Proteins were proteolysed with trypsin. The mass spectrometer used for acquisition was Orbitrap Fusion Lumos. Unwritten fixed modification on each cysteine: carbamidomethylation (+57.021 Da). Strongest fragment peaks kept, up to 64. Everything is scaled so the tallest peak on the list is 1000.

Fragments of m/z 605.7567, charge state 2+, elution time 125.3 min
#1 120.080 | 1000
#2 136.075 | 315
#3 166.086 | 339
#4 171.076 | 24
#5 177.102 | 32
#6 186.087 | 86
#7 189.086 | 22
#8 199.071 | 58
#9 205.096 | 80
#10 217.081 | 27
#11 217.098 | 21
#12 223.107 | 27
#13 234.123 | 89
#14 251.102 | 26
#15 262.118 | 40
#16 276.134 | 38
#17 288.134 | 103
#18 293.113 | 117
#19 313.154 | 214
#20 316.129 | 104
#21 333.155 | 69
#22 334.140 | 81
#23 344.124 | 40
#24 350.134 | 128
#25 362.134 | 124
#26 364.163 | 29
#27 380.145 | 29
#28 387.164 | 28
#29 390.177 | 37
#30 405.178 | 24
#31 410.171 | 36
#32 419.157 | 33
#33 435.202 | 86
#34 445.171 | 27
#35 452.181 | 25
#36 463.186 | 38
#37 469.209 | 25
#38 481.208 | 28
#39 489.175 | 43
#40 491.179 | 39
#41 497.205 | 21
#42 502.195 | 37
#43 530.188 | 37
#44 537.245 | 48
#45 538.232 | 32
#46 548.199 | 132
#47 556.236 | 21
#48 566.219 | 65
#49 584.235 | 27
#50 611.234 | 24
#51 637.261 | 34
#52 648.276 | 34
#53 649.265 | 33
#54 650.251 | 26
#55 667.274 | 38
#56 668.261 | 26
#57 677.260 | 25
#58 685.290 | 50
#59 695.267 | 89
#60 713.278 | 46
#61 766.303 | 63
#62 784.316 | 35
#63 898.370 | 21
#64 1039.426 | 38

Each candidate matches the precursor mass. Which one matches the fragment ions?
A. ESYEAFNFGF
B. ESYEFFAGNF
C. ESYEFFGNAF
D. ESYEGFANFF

D

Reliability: confident
Assignments:
- imm F, 120.080
- y1, 166.086
- imm Y, 136.075
- y2, 313.154
- b5-H2O, 548.199
- internal-YEG, 350.134
- b3-H2O, 362.134
- internal-YE, 293.113
- internal-EGF-H2O, 316.129
- internal-NF-CO, 234.123
- b6-H2O, 695.267
- internal-AN, 186.087
- internal-EGF, 334.140
- internal-GF, 205.096
- internal-FAN, 333.155
- b5, 566.219
- b7-H2O, 766.303
- b2-H2O, 199.071
- y6-NH3, 685.290
- b6, 713.278
- internal-NF, 262.118
- b4-H2O, 491.179
- internal-GFA, 276.134
- internal-GFAN, 390.177
- y3-NH3, 410.171
- b7, 784.316
- internal-GF-CO, 177.102
- b3, 380.145
- y4-NH3, 481.208
- b2, 217.081
- internal-SY-CO, 223.107
- internal-SY, 251.102
- internal-EGFA, 405.178
- a2, 189.086
- b8, 898.370
- internal-YEGF, 497.205